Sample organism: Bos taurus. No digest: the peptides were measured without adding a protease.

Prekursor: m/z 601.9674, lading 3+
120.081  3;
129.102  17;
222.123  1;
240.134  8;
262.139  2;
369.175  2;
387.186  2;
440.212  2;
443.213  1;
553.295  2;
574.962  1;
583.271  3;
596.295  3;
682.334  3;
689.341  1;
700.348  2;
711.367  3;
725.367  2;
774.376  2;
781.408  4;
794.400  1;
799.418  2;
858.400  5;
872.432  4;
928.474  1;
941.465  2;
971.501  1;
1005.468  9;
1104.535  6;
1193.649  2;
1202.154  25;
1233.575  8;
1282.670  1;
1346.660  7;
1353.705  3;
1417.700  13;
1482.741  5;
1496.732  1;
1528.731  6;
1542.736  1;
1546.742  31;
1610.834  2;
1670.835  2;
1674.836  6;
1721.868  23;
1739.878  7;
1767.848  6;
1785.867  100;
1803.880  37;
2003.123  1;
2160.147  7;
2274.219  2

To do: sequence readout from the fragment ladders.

Charge 3+ and m/z 601.9674 put the neutral mass of the precursor at 1802.880 Da.

y series from the C-terminal end, starting value H2O + H+ (19.018):
y2 262.139: +243.121 = a gap that fits D + K, or R + S (order open)
y 583.271: +321.132 = an unresolved gap
y 711.367: +128.096 = K
y 858.400: +147.033 = M(+15.99)
y 1005.468: +147.068 = F
y 1104.535: +99.067 = V
y 1233.575: +129.040 = E
y 1346.660: +113.085 = L/I
y 1417.700: +71.040 = A
y 1546.742: +129.042 = E
y 1674.836: +128.094 = K
Subtracting the last y ion from MH+: 129.05 = E

For the b series, read from the N-terminus and start from a proton (1.007):
b 387.186: +386.179 = an unresolved gap
b 700.348: +313.162 = an unresolved gap
b 799.418: +99.070 = V
b 1542.736: +743.318 = an unresolved gap
b 1670.835: +128.099 = K
Remaining mass between the last b ion and MH+ - H2O: 115.04 = D

These steps get as far as EKEALEVFM[Oxidation]K[321.132 Da]KD, leaving the gaps open. L stands for leucine or isoleucine, which have the same mass.

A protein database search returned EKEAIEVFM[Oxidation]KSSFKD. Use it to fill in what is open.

321.132: SSF, 321.132 by calculation
The peptide's calculated mass is 1802.876 Da.

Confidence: firm, 99%
Peaks accounted for: 120.081: immonium F, 240.134: b2-H2O+, 262.139: y2+, 369.175: b3-H2O+, 387.186: b3+, 440.212: b4-H2O+, 443.213: internal-EAIE, 553.295: b5-H2O+, 583.271: y5+, 682.334: b6-H2O+, 689.341: b12-H2O++, 700.348: b6+, 711.367: y6+, 781.408: b7-H2O+, 794.400: y7-CH4SO+, 799.418: b7+, 858.400: y7+, 928.474: b8-H2O+, 941.465: y8-CH4SO+, 1005.468: y8+, 1104.535: y9+, 1233.575: y10+, 1282.670: y11-CH4SO+, 1346.660: y11+, 1353.705: y12-CH4SO+, 1417.700: y12+, 1482.741: y13-CH4SO+, 1528.731: y13-H2O+, 1542.736: b13+, 1546.742: y13+, 1610.834: y14-CH4SO+, 1670.835: b14+, 1674.836: y14+, 1803.880: p+